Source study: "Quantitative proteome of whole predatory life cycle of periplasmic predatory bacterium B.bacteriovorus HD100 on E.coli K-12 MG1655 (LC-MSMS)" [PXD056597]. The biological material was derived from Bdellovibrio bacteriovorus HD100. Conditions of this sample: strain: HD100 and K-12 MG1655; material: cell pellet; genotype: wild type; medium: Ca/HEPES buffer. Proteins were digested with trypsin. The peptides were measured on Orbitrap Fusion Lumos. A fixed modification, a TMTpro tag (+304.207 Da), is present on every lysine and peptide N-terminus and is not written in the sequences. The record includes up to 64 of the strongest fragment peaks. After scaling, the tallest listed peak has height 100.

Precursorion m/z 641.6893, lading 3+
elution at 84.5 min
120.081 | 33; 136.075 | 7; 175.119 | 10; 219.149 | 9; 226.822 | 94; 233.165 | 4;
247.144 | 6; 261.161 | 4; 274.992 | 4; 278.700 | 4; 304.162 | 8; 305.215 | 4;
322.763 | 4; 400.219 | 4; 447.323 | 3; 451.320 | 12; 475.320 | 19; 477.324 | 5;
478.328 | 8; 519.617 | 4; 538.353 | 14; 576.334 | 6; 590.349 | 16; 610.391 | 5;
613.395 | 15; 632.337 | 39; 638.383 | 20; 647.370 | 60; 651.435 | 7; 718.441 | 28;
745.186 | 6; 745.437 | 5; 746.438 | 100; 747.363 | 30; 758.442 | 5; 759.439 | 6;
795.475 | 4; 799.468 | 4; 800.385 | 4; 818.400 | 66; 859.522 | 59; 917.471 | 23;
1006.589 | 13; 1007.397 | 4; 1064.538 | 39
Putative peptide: GLDGVIFVADSQIER (prob. 0.99)
Elemental formula: C79[13C]7H140N20[15N]2O27; Explained intensity: 70%; Bond coverage: 11 of 14; Precursor neutral mass: 1922.046 Da; Stretches of unproven order: G1-L2, S11-I13
Fragment assignments: 746.438 [b5], 818.400 [y7], 647.370 [b4], 859.522 [b6], 1064.538 [y9], 632.337 [y5], 120.081 [imm. F], 747.363 [y6], 718.441 [a5], 917.471 [y8], 475.320 [b2], 590.349 [b3], 1006.589 [b7], 175.119 [y1], 219.149 [int(FV-CO)], 304.162 [y2], 247.144 [int(FV)], 305.215 [cleaved tag], 233.165 [int(IF-CO)], 400.219 [y3-NH3], 800.385 [y7-H2O], 261.161 [int(IF)], 447.323 [a2]